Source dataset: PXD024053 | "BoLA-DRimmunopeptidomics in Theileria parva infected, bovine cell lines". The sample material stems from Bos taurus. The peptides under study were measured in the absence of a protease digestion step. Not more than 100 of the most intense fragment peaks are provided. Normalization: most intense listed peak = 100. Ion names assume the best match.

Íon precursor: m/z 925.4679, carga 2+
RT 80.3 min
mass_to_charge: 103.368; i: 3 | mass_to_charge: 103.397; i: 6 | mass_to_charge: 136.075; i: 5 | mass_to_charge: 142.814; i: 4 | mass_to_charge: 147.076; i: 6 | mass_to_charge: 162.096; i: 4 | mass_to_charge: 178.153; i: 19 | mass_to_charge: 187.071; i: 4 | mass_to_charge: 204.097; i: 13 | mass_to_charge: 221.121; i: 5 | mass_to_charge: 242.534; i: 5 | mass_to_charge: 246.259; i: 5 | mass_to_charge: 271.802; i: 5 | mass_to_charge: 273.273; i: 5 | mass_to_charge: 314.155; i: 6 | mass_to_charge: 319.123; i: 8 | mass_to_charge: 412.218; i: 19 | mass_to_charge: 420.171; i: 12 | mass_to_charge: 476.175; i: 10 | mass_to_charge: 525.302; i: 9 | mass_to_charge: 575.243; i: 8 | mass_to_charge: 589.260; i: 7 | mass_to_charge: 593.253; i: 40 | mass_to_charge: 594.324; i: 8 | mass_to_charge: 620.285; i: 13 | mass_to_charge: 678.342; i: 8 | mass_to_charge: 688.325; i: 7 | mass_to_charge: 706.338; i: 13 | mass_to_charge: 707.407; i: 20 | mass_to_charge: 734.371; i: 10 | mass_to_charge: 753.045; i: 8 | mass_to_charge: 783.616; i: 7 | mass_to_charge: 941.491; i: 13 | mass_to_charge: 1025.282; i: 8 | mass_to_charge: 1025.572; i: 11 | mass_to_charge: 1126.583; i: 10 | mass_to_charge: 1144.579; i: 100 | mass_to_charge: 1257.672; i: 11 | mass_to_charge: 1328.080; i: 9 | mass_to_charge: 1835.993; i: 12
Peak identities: 147.076 y1 +Q, 204.097 y2 +G, 319.123 y3 +D, 420.171 y4 +T, 620.285 y6 +SI, 1144.579 y11, 1257.672 y12 +I, 593.253 b6, 706.338 b7 +I, 187.071 y2-NH3, 575.243 b6-H2O, 688.325 b7-H2O, 678.342 a7, 412.218 PTNV internal, 525.302 PTNVI internal, 136.075 immonium Y
Likeliest peptide: GDVSAYIPTNVISITDGQ [0.90]
PTMs: none
Chemical formula: C80H128N20O30
Error: +5.8 ppm
Matched intensity: 58%
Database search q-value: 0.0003
From protein: ATP synthase F(1) complex subunit alpha, mitochondrial (ATP5F1A, P19483)
Location: 375-392
Organism: Bos taurus